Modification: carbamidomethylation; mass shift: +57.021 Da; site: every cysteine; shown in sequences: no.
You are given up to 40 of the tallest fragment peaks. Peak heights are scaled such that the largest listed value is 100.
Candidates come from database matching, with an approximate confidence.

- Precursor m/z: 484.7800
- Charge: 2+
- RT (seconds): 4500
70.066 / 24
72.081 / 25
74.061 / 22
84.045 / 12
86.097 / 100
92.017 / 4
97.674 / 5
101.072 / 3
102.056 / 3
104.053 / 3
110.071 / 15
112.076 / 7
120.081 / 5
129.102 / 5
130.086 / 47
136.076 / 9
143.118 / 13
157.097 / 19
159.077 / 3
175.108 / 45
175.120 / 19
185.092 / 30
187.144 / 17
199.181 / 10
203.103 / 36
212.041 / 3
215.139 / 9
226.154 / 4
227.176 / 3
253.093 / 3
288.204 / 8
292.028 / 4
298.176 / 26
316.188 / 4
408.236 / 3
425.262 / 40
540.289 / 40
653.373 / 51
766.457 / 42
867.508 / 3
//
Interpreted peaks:
a1 74.061
L/I immonium 86.097
H immonium 110.071
a2 175.108
y1 175.120
b2-H2O 185.092
int TL-CO 187.144
int LL-CO 199.181
b2 203.103
int TL 215.139
int LL 227.176
int DH 253.093
y2 288.204
b3-H2O 298.176
b3 316.188
y3-NH3 408.236
y3 425.262
y4 540.289
y5 653.373
y6 766.457
y7 867.508
First choice: TTLLDHLR
Confidence: secure
Modified residues: none; Chemical formula: C42H73N13O13; Calculated monoisotopic mass: 967.5451 Da; Intensity explained: 73%; Bond coverage: 7 of 7; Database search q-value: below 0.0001; Protein's organism: Leishmania tarentolae; Measured neutral mass: 967.545 Da; Order not fixed by the main ion series: none

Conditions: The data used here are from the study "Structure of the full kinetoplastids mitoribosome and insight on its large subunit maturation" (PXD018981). The study covers Leishmania tarentolae and Trypanosoma cruzi cruzi. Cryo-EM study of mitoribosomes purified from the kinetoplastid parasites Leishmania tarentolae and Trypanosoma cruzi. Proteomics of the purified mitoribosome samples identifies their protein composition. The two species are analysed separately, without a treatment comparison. Protease: trypsin. Measured on Q Exactive (HCD).